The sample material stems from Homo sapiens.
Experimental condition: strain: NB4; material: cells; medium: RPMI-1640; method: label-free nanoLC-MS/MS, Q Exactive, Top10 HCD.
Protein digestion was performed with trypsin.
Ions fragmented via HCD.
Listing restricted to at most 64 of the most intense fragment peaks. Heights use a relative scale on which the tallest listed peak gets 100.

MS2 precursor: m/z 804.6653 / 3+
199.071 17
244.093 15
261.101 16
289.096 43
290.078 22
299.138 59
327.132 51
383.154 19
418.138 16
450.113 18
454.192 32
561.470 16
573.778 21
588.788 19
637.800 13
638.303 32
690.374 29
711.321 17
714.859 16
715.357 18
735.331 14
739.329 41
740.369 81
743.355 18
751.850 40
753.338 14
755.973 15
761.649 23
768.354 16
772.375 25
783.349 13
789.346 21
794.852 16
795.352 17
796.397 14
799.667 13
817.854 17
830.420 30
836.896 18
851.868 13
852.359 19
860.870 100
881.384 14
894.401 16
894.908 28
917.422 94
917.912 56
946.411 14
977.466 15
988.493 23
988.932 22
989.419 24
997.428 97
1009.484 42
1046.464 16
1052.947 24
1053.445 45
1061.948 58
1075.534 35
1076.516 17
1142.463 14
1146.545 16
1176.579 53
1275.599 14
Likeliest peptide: AGC[Carbamidomethyl]EC[Carbamidomethyl]LNESDEHGFDNC[Carbamidomethyl]LRK isolated at M+1 (90%)
Matched intensity: 46%
Backbone bonds with an ion: 10 of 19
From protein: Thioredoxin-like protein 1 (TXNL1, O43396)
Residues: 133-152
Order not shown by the fragments: A1-G2, N7-E8, S9-D10, G13-D15, N16-K20
Explained peaks: y5 690.37 | y8 1009.48 | y9 1146.55 | y9^2 573.78 | y10 1275.60 | y10^2 638.30 | y12^2 739.33 | y14^2 860.87 | y15^2 917.42 | y16^2 997.43 | y17^2 1061.95 | y18^3 761.65 | b3 289.10 | b4 418.14 | y13-18^2 794.85 | y14-18^2 851.87 | y14-17^2 852.36 | y17-18^2 1052.95 | y17-17^2 1053.45 | a3 261.10 | internal-NE 244.09 | internal-C[Carbamidomethyl]E 290.08 | internal-C[Carbamidomethyl]EC[Carbamidomethyl] 450.11 | y13-18^2 iso1 795.35